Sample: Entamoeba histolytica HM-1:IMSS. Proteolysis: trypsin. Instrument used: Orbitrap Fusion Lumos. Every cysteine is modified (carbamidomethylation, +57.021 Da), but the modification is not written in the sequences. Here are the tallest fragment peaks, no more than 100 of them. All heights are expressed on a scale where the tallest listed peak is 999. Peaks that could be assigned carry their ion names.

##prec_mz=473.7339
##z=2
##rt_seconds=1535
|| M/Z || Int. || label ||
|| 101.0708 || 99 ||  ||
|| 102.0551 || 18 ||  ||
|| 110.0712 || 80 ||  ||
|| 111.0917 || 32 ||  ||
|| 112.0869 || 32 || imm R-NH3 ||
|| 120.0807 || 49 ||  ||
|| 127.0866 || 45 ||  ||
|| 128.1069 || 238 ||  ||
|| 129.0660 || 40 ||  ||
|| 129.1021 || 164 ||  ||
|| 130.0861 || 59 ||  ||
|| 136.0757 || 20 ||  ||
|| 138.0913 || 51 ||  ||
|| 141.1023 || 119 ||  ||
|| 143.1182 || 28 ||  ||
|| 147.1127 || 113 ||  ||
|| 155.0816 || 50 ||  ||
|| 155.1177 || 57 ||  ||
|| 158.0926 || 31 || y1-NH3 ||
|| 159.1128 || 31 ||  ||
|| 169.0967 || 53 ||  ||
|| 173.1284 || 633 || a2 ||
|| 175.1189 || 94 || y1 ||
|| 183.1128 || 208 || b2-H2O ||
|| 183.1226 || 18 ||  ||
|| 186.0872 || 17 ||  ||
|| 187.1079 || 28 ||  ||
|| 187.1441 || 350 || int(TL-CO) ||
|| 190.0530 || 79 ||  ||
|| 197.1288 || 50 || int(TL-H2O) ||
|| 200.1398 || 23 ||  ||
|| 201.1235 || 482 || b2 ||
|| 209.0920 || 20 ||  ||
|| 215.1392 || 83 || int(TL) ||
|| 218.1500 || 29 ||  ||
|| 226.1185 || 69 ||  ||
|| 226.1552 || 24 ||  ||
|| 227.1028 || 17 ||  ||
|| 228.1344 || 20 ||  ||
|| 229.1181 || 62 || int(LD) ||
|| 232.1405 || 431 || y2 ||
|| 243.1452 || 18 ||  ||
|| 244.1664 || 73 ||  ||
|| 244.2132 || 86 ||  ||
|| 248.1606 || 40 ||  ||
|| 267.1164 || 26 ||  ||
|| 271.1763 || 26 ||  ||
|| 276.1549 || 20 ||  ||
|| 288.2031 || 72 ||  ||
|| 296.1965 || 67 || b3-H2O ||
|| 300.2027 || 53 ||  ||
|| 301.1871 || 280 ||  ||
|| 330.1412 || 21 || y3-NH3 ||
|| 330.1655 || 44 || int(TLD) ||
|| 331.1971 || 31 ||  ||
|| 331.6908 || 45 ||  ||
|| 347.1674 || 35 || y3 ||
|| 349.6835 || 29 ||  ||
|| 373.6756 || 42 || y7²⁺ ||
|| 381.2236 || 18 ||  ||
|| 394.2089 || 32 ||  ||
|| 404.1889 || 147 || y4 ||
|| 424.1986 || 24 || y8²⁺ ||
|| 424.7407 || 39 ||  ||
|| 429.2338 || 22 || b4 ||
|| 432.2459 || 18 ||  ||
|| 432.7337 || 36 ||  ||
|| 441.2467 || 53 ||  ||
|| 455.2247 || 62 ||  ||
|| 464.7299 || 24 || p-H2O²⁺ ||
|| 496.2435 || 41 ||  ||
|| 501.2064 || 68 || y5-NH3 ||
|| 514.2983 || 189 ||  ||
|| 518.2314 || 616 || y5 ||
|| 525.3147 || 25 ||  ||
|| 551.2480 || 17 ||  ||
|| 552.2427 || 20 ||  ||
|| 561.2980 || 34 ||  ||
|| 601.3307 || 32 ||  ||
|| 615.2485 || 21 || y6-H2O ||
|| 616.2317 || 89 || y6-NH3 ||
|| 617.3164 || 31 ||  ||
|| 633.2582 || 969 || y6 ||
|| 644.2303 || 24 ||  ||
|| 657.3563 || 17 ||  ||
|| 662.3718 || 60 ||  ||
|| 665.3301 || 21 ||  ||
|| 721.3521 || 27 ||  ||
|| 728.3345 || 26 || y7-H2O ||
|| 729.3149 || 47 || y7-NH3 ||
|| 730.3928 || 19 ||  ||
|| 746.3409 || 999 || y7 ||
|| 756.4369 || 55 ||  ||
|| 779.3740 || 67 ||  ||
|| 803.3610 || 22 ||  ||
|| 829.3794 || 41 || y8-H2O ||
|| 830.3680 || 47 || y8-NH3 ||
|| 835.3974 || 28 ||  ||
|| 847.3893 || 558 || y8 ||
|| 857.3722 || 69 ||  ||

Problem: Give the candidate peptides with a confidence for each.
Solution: VTLDNGDGR
Probability: 0.99
Alternatives: none close

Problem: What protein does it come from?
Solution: Rab family GTPase (EHI_067850, A0A8U0WPX5), residues 223 to 231.

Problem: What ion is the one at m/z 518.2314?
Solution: The ion at m/z 518.2314 is y5, corresponding to the last 5 residues (NGDGR), charge 1+.